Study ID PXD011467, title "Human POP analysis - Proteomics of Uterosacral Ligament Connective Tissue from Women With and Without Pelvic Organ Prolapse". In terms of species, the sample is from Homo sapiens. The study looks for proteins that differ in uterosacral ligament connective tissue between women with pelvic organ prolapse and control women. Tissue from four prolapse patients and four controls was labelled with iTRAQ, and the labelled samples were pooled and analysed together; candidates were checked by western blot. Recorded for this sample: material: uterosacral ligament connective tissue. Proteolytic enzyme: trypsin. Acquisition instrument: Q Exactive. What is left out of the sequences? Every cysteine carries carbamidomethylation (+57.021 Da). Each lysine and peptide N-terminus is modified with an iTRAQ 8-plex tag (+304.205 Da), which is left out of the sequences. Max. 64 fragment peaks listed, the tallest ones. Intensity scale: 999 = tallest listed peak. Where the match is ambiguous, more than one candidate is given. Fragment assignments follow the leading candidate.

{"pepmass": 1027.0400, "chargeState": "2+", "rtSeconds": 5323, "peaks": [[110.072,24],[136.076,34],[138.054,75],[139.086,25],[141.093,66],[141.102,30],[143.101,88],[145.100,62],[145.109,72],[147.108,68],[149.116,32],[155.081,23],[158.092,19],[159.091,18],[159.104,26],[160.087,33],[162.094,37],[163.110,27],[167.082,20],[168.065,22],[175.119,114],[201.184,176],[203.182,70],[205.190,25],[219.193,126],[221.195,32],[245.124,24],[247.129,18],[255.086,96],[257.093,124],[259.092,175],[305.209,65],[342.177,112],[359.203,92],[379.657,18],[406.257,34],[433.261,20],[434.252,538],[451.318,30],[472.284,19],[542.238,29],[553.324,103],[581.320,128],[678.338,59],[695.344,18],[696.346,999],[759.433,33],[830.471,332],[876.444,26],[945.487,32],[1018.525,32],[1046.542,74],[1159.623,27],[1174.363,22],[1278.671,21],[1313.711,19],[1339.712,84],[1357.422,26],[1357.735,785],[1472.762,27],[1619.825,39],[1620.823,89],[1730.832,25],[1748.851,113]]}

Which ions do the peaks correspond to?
[(158.092, "y1-NH3"), (175.119, "y1"), (245.124, "y2-NH3"), (305.209, "intact tag"), (342.177, "y3-NH3"), (359.203, "y3"), (406.257, "a1"), (434.252, "b1"), (472.284, "y4"), (553.324, "a2"), (581.320, "b2"), (678.338, "b3-H2O"), (696.346, "b3"), (759.433, "y7"), (830.471, "y8"), (876.444, "b5-H2O"), (945.487, "y9"), (1018.525, "parent-NH3²⁺"), (1046.542, "y10"), (1159.623, "y11"), (1339.712, "y13-H2O"), (1357.735, "y13"), (1472.762, "y14"), (1619.825, "y15")]

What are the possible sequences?
EFDPTITDASLSLPSR
Confidence in the match: very strong, 99%

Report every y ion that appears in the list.
y1, y3, y4, y7, y8, y9, y10, y11, y13, y14 and y15.

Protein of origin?
Caldesmon (CALD1, Q05682), residues 120 to 135.

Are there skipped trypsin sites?
None were missed.